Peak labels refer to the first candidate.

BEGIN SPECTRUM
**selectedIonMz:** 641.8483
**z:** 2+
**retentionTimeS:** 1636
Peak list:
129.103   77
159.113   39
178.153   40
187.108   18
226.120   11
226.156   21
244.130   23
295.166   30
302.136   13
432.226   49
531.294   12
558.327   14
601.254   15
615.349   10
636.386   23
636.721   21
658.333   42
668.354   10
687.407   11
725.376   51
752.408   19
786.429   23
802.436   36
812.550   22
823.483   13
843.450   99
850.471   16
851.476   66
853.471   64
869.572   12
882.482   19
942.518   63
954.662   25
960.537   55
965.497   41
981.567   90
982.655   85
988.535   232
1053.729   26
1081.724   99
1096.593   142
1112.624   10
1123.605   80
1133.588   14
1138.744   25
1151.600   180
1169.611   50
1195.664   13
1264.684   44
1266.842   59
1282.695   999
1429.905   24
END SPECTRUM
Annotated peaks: 295.166 [y2 +YL] | 432.226 [y3 +H] | 531.294 [y4 +V] | 668.354 [y5 +H] | 725.376 [y6 +G] | 853.471 [y7 +K] | 981.567 [y8 +K] | 1096.593 [y9 +D] | 1195.664 [y10 +V] | 187.108 [b2 +SV] | 302.136 [b3 +D] | 558.327 [b5 +KK] | 615.349 [b6 +G] | 752.408 [b7 +H] | 851.476 [b8 +V] | 988.535 [b9 +H] | 1151.600 [b10 +Y] | 1133.588 [b10-H2O] | 159.113 [a2] | 823.483 [a8] | 960.537 [a9] | 1123.605 [a10] | 1282.695 [parent]
Leading candidate: SVDKKGHVHYL
Confidence: firm, 99%
PTMs: none | Chemical formula: C58H91N17O16 | Cleavages seen: 10 of 10 | Protein's organism: Homo sapiens | Observed mass: 1281.682 Da

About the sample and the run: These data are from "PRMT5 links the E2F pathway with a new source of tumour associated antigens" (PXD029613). The sample under study is from Homo sapiens. Sample conditions: strain: HCT116; material: colon cancer cells. Peptides analyzed as is, no protease digest. The measurements were made on Orbitrap Fusion Lumos.